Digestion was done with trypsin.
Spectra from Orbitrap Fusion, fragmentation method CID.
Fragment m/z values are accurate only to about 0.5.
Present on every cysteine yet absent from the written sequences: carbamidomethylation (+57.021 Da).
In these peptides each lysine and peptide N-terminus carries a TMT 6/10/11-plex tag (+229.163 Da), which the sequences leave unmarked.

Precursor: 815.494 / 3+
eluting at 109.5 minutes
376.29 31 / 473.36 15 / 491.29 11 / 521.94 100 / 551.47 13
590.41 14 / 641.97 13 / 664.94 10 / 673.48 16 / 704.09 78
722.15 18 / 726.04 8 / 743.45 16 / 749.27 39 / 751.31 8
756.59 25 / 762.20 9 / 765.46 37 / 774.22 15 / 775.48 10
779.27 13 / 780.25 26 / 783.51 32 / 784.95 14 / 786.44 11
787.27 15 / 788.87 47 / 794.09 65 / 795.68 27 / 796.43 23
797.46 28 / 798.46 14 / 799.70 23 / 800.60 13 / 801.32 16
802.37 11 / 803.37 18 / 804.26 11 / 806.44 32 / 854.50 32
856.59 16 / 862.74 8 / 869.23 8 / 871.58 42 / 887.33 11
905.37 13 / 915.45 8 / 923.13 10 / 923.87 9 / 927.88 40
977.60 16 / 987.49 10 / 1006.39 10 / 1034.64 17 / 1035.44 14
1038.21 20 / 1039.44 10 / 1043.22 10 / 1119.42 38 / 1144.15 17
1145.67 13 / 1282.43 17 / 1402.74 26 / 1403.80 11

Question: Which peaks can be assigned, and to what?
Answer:
376.29: y1
473.36: y2-H2O
491.29: y2
521.94: b5^2
590.41: y3
664.94: b8^2
722.15: b9^2
756.59: b10-H2O^2
765.46: b10^2
862.74: b12-H2O^2
871.58: b12^2
915.45: y6
927.88: b13^2 or b4
977.60: b14^2
987.49: y14^2
1402.74: y11
1403.80: y11 M+1

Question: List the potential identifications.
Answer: IQVKDSAQNSVIIVDK [secure, 99%]

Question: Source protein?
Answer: Transferrin receptor protein 1 (TFRC, P02786), residues 190 to 205.